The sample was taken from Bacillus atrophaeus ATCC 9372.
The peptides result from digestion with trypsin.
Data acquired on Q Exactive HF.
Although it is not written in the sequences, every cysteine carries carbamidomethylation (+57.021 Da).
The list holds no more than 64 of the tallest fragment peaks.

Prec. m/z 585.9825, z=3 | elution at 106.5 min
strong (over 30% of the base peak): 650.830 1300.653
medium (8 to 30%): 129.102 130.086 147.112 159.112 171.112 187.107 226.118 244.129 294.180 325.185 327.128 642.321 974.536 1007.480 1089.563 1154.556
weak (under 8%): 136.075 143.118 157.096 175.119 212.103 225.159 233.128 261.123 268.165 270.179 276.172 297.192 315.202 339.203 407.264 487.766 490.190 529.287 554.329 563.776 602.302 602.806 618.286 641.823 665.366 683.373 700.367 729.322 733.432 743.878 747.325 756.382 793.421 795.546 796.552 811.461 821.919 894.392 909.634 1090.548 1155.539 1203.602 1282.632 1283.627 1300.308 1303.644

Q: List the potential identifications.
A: LGVSVPNDYKEFLFK (prob. 99%)

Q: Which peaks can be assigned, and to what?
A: 129.10 is y1-H2O, 130.09 is y1-NH3, 136.08 is imm(Y), 143.12 is a2, 147.11 is y1, 157.10 is int GV, 159.11 is int VS-CO, 171.11 is b2, 187.11 is int VS, 212.10 is int PN, 226.12 is int GVS-H2O, 244.13 is int GVS, 270.18 is b3, 276.17 is y2-H2O, 294.18 is y2, 327.13 is int PND, 339.20 is b4-H2O, 407.26 is y3, 487.77 is y7 2+, 490.19 is int PNDY, 554.33 is y4, 602.30 is y9 2+, 602.81 is y9 2+ 13C, 618.29 is int PNDYK, 641.82 is y10-H2O 2+, 642.32 is y10-NH3 2+, 650.83 is y10 2+, 665.37 is y5-H2O, 683.37 is y5, 700.37 is y11 2+, 743.88 is y12 2+, 747.33 is int PNDYKE, 793.42 is y13 2+, 811.46 is y6, 821.92 is y14 2+, 974.54 is y7, 1089.56 is y8, 1203.60 is y9, 1282.63 is y10-H2O, 1283.63 is y10-NH3, 1300.65 is y10

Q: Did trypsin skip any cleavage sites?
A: Uncut after K10; total 1.

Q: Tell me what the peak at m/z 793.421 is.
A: The ion at m/z 793.421 is y13 2+, corresponding to the last 13 residues (VSVPNDYKEFLFK), charge 2+.